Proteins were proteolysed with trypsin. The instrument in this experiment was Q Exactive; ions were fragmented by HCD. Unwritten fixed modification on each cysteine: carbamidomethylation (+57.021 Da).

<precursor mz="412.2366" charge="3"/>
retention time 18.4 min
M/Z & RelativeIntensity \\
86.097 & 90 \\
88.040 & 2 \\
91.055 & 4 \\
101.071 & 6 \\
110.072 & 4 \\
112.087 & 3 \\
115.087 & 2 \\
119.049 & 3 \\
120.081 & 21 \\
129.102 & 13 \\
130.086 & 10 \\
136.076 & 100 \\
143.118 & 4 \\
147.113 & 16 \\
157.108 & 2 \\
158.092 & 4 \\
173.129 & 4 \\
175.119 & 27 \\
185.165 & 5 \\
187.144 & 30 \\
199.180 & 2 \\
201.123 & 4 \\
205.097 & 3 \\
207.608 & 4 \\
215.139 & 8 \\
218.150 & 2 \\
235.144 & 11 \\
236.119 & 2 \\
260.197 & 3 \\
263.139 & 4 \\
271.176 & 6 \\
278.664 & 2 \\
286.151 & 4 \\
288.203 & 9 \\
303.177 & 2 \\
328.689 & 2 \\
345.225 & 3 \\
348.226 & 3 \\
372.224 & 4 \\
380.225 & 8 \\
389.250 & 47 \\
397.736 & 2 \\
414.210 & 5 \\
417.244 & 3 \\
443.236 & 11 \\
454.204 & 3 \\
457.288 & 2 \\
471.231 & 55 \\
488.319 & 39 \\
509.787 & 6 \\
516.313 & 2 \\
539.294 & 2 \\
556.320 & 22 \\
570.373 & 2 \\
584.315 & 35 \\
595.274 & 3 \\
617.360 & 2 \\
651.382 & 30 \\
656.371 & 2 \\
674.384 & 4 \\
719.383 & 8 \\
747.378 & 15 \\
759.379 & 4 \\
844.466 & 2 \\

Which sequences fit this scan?
REQGLYVTIR
Certainty: 99%
Other candidates: nothing close

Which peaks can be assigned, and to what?
175.12  y(1)
288.20  y(2)
389.25  y(3)
488.32  y(4)
651.38  y(5)
286.15  b(2)
414.21  b(3)
207.61  b(3)²⁺
471.23  b(4)
236.12  b(4)²⁺
584.32  b(5)
747.38  b(6)
157.11  y(1)-H2O
158.09  y(1)-NH3
271.18  y(2)-NH3
372.22  y(3)-NH3
454.20  b(4)-NH3
443.24  a(4)
556.32  a(5)
719.38  a(6)
173.13  internal VT-CO
187.14  internal TI-CO
201.12  internal VT
215.14  internal TI
235.14  internal YV-CO
263.14  internal YV
86.10  immonium L/I
101.07  immonium Q
112.09  immonium R-NH3
136.08  immonium Y